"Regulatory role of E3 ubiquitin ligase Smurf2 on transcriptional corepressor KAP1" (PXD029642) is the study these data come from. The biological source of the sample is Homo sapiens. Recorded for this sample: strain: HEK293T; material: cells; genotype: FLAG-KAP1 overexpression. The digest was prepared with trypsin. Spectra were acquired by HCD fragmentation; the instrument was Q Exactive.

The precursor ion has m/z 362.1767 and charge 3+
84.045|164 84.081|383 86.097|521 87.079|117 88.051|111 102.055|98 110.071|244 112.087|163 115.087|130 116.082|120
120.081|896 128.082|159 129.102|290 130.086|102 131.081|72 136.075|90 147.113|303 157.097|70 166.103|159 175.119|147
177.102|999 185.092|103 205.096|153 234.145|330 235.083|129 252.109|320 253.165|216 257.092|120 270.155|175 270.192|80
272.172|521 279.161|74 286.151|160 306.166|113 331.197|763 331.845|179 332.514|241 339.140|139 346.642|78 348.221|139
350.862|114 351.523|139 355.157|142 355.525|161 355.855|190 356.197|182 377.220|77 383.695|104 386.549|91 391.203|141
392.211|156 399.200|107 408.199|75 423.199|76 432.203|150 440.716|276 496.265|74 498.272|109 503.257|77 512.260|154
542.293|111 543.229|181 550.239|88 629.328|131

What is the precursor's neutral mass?
1083.508 Da, which is the difference m/z − 1.00728 multiplied by 3.

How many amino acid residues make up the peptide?
A total of 10 residues.

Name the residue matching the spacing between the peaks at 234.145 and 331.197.
The two peaks differ by 97.052; this matches proline (P), residue mass 97.053.

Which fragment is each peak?
a2 (177.102); immonium F (120.081); y3 (331.197); immonium K-NH3 (84.081); y2 (234.145); internal NH (252.109); y1 (147.113); y1-H2O (129.102); y8^2+ (440.716); immonium H (110.071); b5 (543.229); y3^2+ (166.103); b2 (205.096); y8-NH3^2+ (432.203); internal NHS (339.140); y6 (629.328); y5 (542.293); y7^2+ (383.695); internal SP (185.092); y1-NH3 (130.086); y3-H2O^2+ (157.097)

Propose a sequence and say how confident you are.
GFNHSPNPSK
Match confidence: almost certain, 99%

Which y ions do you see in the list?
y1, y2, y3, y5, y6, y7 and y8.

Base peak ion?
Peak m/z 177.102 -> a2: the first 2 residues (GF), charge 1+, minus CO.

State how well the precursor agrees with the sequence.
Calculated m/z: 362.1772; error: -1.4 ppm.